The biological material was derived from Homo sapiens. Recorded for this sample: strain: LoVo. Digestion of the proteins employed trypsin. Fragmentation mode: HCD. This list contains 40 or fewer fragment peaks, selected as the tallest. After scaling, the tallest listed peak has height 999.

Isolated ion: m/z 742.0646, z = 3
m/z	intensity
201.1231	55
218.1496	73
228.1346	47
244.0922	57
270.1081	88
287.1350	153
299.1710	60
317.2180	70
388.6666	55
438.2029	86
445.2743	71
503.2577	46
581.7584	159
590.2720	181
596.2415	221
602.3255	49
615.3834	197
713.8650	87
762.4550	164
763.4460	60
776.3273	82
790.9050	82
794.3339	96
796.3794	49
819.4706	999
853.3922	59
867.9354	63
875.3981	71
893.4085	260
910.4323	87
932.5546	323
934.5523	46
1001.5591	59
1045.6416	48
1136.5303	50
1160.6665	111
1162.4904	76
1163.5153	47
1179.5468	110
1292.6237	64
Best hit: NETHNPTVK[+43.0058]DLIGFGLQVAK
Confidence: 99%
Modified residues: carbamylation on K9; Formula: C98H158N28O31; Error: +3.2 ppm; Cleavages seen: 13 of 19; Protein match: Hepatocyte growth factor receptor (MET, P08581); Neutral mass: 2223.172 Da; Residues the ladder does not order: N1-E2, T3-N5, P6-T7, G15-L16, A19-K20
Fragment matches: 218.1496 y2+ +AK, 317.2180 y3+ +V, 445.2743 y4+ +Q, 615.3834 y6+ +GL, 762.4550 y7+ +F, 819.4706 y8+ +G, 932.5546 y9+ +I, 1045.6416 y10+ +L, 1160.6665 y11+ +D, 244.0922 b2+ +NE, 596.2415 b5+ +THN, 794.3339 b7+ +PT, 893.4085 b8+ +V, 1179.5468 b10+ +K[+43.0058]D, 590.2720 b10++, 1292.6237 b11+ +L, 201.1231 y2-NH3+, 776.3273 b7-H2O+, 388.6666 b7-H2O++, 875.3981 b8-H2O+, 438.2029 b8-H2O++, 581.7584 b10-NH3++, 228.1346 int(QV), 287.1350 int(K[+43.0058]D), 299.1710 int(GLQ)